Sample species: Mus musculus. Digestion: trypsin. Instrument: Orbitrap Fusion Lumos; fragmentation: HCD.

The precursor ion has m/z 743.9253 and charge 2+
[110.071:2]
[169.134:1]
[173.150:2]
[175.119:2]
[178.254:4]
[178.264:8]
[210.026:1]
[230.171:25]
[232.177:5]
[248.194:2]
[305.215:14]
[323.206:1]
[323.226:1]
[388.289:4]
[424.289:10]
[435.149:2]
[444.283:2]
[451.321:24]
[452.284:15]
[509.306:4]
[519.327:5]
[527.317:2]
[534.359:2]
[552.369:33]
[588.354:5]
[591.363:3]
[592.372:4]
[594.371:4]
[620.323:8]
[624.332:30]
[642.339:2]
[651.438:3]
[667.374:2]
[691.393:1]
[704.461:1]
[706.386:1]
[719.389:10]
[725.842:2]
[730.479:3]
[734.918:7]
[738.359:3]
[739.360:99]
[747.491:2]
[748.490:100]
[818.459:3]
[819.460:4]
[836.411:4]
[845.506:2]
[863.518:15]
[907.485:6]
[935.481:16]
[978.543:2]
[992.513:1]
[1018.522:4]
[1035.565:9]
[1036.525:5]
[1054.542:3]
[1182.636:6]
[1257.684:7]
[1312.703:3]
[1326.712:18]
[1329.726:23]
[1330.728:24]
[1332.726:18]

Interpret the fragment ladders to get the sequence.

The precursor at m/z 743.9253, charge 2+, has a neutral mass of 1485.836 Da.

From the C-terminus, the y series, with water plus one proton (19.018) as its origin:
y1 451.321: +432.303 = K(+304.21)
y2 552.369: +101.048 = T
y3 651.438: +99.069 = V
y4 748.490: +97.052 = P
y5 863.518: +115.028 = D
y6 978.543: +115.025 = D
y7 1035.565: +57.022 = G
Last y ion to MH+: 451.28 = F with the terminal +304.21

In the b series, reading runs from the N-terminus and begins at a proton (1.007):
b1 452.284: +451.277 = F with the terminal +304.21
b2 509.306: +57.022 = G
b3 624.332: +115.026 = D
b4 739.360: +115.028 = D
b5 836.411: +97.051 = P
b6 935.481: +99.070 = V
b7 1036.525: +101.044 = T
Spacing between the final b ion and MH+ minus water: 432.31 = K(+304.21)

Matched to (tmtpro)-FGDDPVTK(tmtpro), 1485.832 Da calc.

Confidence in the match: 99%
Assigned peaks: y1 at 451.321, y2 at 552.369, y3 at 651.438, y4 at 748.490, y5 at 863.518, y6 at 978.543, y7 at 1035.565, b1 at 452.284, b2 at 509.306, b3 at 624.332, b4 at 739.360, b5 at 836.411, b6 at 935.481, b7 at 1036.525, y2-18 at 534.359, y4-18 at 730.479, y5-18 at 845.506, b7-18 at 1018.522, a1 at 424.289, a6 at 907.485, precursor-18^2+ at 734.918, tag ion at 305.215